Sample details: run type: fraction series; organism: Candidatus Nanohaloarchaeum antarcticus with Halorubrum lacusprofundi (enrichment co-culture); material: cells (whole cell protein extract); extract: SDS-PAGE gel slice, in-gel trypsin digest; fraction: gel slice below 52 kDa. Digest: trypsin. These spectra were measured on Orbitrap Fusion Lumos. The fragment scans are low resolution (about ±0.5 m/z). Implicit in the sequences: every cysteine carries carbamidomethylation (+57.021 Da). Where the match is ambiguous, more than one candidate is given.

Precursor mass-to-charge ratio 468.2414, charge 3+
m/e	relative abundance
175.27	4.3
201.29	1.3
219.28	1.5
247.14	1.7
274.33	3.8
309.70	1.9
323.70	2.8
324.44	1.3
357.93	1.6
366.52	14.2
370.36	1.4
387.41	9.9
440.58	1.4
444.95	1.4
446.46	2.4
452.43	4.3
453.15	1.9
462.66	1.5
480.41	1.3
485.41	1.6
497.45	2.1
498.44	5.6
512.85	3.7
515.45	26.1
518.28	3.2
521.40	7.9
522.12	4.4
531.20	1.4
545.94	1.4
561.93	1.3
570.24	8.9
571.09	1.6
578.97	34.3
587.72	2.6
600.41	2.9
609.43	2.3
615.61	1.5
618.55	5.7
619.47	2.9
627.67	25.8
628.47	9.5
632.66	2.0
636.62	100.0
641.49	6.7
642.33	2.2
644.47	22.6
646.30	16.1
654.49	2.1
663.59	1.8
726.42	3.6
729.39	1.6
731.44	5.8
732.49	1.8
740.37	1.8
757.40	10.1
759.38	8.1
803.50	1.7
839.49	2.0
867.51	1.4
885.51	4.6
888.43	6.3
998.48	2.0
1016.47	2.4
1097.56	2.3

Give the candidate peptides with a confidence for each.
MDDRQIEQLVR
Posterior probability: 99%
Competing matches: none close

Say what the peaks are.
636.62 → y10 2+
578.97 → y9 2+
515.45 → y4
627.67 → y10-H2O 2+
644.47 → y5
646.30 → b5
757.40 → y6
387.41 → y3
570.24 → y9-H2O 2+ or y9-NH3 2+
759.38 → b6
521.40 → y8 2+
888.43 → b7
498.44 → y4-NH3
885.51 → y7
175.27 → y1
274.33 → y2
518.28 → b4
323.70 → b5 2+
1016.47 → b8
497.45 → y4-H2O

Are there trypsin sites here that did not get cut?
1, on the C-terminal side of R4.

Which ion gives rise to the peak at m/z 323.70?
The signal at m/z 323.70 is annotated b5 2+: the first 5 residues (MDDRQ), charge 2+.

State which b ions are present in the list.
b4, b5, b6, b7 and b8.

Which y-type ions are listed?
y1, y2, y3, y4, y5, y6, y7, y8, y9 and y10.